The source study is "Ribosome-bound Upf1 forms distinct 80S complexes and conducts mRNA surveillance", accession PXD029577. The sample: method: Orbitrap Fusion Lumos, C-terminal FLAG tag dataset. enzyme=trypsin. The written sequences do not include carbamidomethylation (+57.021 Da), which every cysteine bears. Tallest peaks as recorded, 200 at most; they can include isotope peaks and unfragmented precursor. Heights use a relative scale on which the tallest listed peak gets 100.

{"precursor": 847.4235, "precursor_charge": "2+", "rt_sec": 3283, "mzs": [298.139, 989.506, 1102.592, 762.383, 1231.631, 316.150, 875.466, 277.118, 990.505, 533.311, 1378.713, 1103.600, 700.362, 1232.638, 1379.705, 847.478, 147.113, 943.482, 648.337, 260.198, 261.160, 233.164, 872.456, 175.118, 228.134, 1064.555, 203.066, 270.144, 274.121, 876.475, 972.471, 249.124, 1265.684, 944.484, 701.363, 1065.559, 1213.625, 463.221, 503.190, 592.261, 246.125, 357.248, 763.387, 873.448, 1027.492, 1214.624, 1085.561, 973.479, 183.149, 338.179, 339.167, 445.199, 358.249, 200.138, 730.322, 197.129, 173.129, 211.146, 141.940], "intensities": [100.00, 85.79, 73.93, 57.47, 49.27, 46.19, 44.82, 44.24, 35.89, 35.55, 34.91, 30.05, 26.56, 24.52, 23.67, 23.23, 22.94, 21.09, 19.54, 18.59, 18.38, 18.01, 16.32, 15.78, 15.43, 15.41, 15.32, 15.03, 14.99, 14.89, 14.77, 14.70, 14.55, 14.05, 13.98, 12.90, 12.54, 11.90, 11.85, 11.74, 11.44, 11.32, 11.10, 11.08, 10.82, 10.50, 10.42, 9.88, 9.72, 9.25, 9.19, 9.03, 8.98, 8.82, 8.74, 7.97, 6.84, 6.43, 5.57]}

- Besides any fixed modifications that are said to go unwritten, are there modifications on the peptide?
  No.

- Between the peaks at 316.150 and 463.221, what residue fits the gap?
  Observed 147.071, residue mass 147.068, matched to phenylalanine (F).

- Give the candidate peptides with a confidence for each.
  {"DSLFELNLNDCLLK": 0.99}

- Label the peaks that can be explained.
  147.113 y1 +K
260.198 y2 +L
533.311 y4 +CL
648.337 y5 +D
762.383 y6 +N
875.466 y7 +L
989.506 y8 +N
1102.592 y9 +L
1231.631 y10 +E
1378.713 y11 +F
203.066 b2 +DS
316.150 b3 +L
463.221 b4 +F
592.261 b5 +E
972.471 y8-17
1085.561 y9-17
1213.625 y10-18
298.139 b3-18
200.138 internal-LN-28
228.134 internal-LN
233.164 internal-LF-28
246.125 internal-CL-28
249.124 internal-FE-28
261.160 internal-LF
274.121 internal-CL
277.118 internal-FE
503.190 internal-LNDC
763.387 y6 iso1
876.475 y7 iso1
973.479 y8-17 iso1
990.505 y8 iso1
1103.600 y9 iso1
1214.624 y10-18 iso1
1232.638 y10 iso1
1379.705 y11 iso1

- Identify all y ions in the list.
  y1, y2, y4, y5, y6, y7, y8, y9, y10 and y11.